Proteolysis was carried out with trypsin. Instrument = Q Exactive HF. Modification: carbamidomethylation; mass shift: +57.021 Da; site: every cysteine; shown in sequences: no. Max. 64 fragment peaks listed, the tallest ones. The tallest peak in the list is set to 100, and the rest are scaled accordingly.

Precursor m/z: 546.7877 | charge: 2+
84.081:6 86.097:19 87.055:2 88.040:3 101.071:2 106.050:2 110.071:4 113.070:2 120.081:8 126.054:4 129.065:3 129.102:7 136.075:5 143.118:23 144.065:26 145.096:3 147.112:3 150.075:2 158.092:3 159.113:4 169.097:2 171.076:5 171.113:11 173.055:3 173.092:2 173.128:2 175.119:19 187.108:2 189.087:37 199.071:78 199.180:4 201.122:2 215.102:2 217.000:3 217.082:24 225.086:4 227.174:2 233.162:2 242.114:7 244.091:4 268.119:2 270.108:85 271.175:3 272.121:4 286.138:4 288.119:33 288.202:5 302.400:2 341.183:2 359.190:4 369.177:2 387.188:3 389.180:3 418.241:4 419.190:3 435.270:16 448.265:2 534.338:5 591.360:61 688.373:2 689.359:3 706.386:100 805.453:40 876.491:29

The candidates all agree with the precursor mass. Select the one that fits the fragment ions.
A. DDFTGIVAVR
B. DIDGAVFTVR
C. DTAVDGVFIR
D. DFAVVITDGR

(C)
b and y ions matched in the spectrum: 1 for A, 1 for B, 11 for C and 1 for D.

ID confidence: confident, 99%
Peak annotations: y6+ = 706.386 | b3-H2O+ = 270.108 | b2-H2O+ = 199.071 | y5+ = 591.360 | y7+ = 805.453 | a2+ = 189.087 | b3+ = 288.119 | y8+ = 876.491 | b2+ = 217.082 | internal-AV-CO = 143.118 | y1+ = 175.119 | Imm-L/I = 86.097 | y3+ = 435.270 | internal-AV = 171.113 | Imm-F = 120.081 | y4+ = 534.338 | y2+ = 288.202 | y3-NH3+ = 418.241 | internal-AVD = 286.138 | internal-VDG = 272.121 | a4+ = 359.190 | internal-DG = 173.055 | internal-TA-CO = 145.096 | b4+ = 387.188 | y2-NH3+ = 271.175 | internal-DGVF = 419.190 | y1-NH3+ = 158.092 | y6-NH3+ = 689.359 | a1+ = 88.040 | internal-TA = 173.092 | internal-VD = 215.102 | y6-H2O+ = 688.373 | b4-H2O+ = 369.177 | internal-VD-CO = 187.108